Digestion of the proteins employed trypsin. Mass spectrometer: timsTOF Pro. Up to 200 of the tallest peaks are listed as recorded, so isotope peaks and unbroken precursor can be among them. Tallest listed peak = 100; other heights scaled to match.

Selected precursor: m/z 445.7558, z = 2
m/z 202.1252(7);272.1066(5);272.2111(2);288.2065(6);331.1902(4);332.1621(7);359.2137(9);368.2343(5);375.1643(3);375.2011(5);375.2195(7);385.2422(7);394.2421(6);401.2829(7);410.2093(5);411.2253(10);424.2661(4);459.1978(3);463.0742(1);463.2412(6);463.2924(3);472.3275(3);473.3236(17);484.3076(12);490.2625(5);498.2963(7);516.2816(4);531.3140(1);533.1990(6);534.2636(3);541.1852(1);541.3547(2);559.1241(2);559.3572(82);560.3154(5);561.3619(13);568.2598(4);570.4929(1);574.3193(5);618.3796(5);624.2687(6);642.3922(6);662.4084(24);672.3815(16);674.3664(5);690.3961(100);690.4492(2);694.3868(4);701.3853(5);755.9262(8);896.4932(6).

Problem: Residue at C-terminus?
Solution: R (arginine).

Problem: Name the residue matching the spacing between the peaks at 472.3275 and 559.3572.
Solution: Here the gap is 87.0297, a match for serine (S) with its residue mass of 87.0320.

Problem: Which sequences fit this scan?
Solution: SLMSAILR 90%

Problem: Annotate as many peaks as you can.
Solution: 288.21 y2, 401.28 y3, 472.33 y4, 559.36 y5, 690.40 y6, 332.16 b3, 541.35 y5-H2O, 672.38 y6-H2O, 385.24 int. SAIL

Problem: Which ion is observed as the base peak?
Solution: m/z: 690.3961 | Ion: y6 | Description: the last 6 residues (MSAILR), charge 1+

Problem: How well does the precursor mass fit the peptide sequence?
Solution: Referenced to the computed m/z of 445.7600, the error is -9.5 ppm.

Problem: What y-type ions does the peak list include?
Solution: y2, y3, y4, y5 and y6.

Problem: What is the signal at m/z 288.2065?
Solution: Peak at m/z 288.2065, assigned y2: the last 2 residues (LR), charge 1+.